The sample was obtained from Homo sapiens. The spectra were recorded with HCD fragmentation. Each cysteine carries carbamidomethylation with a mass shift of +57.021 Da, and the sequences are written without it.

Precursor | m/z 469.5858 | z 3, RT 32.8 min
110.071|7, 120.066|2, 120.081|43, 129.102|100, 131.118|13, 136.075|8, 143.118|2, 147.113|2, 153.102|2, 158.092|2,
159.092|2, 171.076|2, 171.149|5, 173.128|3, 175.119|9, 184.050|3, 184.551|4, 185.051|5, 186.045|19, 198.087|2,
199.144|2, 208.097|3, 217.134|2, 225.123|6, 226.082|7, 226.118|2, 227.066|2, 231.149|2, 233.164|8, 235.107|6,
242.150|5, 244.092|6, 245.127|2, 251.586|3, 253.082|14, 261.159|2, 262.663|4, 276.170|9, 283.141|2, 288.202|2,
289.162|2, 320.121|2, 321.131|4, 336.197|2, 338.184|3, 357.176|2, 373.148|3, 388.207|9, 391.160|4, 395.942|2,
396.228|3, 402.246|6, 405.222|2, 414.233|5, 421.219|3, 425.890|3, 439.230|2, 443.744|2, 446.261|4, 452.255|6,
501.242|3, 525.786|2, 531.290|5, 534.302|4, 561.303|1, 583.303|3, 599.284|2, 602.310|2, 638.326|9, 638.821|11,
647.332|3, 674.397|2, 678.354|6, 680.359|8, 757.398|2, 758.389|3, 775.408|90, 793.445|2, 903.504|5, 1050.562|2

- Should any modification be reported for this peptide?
  None.

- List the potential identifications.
  IQDFKPFENLR - 99%

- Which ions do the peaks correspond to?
  y6 775.41
immonium F 120.08
y10-NH3(2+) 638.82
y1 175.12
y10-H2O(2+) 638.33
int. FK 276.17
y6(2+) 388.21
int. QD 244.09
y7(2+) 452.26
y3 402.25
y5 678.35
b2-NH3 225.12
b2 242.15
y7 903.50
y4 531.29
int. QDF 391.16
y10(2+) 647.33
y9(2+) 583.30
int. PF-CO 217.13
y2 288.20
y8 1050.56
y8(2+) 525.79
y7-NH3(2+) 443.74
y6-H2O 757.40
b3 357.18
int. PF 245.13
y1-NH3 158.09

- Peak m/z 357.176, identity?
  The signal at m/z 357.176 corresponds to b3, namely the first 3 residues (IQD), charge 1+.

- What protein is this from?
  Interleukin-2 receptor subunit beta (IL2RB, P14784), residues 121 to 131.